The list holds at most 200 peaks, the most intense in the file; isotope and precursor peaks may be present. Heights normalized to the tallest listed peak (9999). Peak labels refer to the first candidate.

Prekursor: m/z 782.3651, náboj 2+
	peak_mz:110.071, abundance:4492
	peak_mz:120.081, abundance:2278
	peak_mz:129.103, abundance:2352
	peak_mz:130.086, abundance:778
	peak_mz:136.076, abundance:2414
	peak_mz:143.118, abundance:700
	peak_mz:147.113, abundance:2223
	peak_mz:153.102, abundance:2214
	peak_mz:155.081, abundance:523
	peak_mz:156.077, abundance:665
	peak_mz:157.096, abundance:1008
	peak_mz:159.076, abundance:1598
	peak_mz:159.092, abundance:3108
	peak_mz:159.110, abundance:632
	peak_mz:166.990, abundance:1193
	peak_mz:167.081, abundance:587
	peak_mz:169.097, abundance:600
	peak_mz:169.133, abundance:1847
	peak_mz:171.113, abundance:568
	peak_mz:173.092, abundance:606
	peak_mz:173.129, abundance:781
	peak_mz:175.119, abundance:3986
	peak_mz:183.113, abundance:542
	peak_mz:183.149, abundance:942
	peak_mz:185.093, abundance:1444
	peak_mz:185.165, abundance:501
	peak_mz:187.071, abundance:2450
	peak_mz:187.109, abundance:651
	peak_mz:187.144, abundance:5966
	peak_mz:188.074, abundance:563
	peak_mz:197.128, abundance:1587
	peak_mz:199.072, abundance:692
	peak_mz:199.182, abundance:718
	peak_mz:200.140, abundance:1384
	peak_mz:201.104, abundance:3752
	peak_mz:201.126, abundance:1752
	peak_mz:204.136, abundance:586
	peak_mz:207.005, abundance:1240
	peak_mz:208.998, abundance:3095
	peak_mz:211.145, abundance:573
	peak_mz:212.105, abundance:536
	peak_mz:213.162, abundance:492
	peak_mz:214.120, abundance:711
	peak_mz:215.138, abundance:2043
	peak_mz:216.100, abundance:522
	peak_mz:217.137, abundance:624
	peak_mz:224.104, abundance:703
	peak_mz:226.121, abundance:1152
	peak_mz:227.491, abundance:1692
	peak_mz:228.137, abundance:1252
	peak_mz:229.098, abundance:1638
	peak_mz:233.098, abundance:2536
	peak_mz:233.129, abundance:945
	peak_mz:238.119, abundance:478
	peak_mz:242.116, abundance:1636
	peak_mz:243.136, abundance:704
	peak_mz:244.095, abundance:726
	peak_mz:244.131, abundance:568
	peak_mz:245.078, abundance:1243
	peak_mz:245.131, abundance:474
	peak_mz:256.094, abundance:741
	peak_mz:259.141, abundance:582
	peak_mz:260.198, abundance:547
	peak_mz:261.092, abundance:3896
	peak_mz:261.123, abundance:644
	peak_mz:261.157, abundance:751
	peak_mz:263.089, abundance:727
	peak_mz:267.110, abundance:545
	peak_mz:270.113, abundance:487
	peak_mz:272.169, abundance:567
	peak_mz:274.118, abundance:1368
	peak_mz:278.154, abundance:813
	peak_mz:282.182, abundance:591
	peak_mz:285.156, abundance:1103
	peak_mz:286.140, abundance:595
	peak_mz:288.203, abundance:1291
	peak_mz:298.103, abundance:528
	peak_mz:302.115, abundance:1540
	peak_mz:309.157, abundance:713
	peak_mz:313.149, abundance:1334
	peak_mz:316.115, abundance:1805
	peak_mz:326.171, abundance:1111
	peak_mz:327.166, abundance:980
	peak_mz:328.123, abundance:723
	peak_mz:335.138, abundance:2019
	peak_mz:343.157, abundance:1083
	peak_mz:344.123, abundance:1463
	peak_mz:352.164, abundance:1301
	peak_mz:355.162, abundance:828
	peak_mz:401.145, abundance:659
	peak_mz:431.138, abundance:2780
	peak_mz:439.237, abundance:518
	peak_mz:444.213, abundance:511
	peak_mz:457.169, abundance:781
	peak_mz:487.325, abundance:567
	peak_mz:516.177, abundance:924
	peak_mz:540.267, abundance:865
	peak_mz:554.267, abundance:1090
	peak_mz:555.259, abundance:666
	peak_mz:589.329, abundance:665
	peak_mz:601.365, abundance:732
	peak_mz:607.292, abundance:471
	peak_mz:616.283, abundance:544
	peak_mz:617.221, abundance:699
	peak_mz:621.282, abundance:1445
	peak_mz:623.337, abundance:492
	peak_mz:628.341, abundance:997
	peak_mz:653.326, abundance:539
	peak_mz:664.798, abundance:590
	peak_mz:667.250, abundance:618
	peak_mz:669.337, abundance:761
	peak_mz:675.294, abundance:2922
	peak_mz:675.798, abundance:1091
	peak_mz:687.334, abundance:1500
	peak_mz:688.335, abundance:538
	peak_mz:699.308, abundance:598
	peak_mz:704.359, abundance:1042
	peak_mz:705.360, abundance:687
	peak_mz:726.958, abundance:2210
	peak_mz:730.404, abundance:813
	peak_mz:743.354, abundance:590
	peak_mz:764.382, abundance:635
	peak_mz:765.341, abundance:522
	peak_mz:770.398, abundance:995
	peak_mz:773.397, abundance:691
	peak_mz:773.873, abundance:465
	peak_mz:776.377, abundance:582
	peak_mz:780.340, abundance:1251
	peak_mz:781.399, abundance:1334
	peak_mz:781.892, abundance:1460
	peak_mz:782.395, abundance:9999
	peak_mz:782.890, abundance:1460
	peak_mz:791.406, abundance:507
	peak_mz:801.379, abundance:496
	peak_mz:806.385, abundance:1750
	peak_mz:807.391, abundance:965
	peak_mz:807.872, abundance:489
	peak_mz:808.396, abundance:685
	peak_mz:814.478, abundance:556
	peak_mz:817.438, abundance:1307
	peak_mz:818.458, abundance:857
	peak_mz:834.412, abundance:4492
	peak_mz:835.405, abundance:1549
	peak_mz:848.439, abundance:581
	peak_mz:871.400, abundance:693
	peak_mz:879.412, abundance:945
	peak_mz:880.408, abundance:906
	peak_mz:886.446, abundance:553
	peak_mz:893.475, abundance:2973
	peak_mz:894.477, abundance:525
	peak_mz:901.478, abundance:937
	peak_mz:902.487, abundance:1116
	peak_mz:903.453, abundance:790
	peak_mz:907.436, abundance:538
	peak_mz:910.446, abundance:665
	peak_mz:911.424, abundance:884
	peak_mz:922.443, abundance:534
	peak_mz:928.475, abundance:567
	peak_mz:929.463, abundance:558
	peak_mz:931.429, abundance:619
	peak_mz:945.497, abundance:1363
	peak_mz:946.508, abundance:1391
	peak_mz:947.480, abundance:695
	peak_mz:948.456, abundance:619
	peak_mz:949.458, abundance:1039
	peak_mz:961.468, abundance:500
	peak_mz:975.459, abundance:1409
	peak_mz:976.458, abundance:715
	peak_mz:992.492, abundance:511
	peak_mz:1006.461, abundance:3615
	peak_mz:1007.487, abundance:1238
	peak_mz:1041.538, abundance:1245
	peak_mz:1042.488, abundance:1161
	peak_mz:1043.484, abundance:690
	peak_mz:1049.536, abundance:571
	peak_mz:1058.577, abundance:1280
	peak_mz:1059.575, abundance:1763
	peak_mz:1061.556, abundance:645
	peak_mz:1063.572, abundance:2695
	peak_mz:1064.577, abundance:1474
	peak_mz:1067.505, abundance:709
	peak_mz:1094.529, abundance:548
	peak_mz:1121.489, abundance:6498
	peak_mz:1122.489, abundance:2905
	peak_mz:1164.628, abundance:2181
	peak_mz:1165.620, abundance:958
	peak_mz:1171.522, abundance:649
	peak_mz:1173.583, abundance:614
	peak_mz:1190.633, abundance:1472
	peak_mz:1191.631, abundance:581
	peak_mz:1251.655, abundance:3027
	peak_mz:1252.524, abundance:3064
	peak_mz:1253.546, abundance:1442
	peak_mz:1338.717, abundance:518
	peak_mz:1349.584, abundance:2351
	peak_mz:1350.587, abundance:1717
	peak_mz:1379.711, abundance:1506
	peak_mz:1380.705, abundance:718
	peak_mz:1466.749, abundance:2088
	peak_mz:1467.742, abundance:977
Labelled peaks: 120.081 (imm F), 136.076 (imm Y), 175.119 (y1), 187.144 (a2), 197.128 (b2-H2O), 215.138 (b2), 259.141 (y2-NH3), 439.237 (y3), 516.177 (internal PMDGN[Deamidated]), 669.337 (y5-H2O), 675.294 (y11^2+), 675.798 (y11^2+ isotope), 834.412 (y6), 931.429 (y7-H2O), 1006.461 (y8), 1121.489 (y9), 1122.489 (y9 isotope), 1252.524 (y10), 1349.584 (y11), 1350.587 (y11 isotope)
Peptide matches:
- TIPMDGN[Deamidated]FFTYTR (0.98)
Calculated mass: 1562.7075 Da; Intensity explained: 20%; Bonds covered: 7 of 12; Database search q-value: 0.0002; Source protein: Aldehyde dehydrogenase 1A1 (ALDH1A1, P48644); Measured neutral mass: 1562.716 Da; Residues the ladder does not order: T1-I2, G6-N7, F8-T10, Y11-T12

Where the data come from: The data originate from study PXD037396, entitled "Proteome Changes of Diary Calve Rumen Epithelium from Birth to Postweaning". The analysed material came from Bos taurus. The sample: strain: Holstein; material: rumen epithelium. The digestion used trypsin. Acquisition details: instrument Q Exactive HF, fragmentation HCD.